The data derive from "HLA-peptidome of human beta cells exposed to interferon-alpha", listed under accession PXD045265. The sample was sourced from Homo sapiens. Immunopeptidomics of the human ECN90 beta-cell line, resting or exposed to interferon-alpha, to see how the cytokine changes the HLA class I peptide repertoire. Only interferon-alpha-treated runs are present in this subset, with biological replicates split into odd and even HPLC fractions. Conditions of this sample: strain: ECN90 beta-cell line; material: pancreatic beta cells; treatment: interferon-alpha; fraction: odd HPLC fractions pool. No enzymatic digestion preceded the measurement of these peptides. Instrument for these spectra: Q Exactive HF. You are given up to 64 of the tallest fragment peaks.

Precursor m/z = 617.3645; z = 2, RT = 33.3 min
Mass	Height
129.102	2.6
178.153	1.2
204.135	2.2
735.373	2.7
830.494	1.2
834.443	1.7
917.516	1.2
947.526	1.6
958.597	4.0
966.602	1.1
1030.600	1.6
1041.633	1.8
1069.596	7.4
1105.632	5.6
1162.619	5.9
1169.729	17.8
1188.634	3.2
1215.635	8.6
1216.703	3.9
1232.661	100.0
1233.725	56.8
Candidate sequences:
1. KM(+15.99)KEALLSIGK (0.90)
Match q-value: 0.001; From protein: Protein FAM136A (FAM136A, Q96C01); Neutral mass: 1232.714 Da
Ions assigned: 129.102: y1-H2O | 204.135: y2 | 917.516: b8 | 958.597: y9 | 966.602: b9-CH4SO | 1030.600: b9 | 1041.633: y10-CH4SO | 1105.632: y10 | 1233.725: parent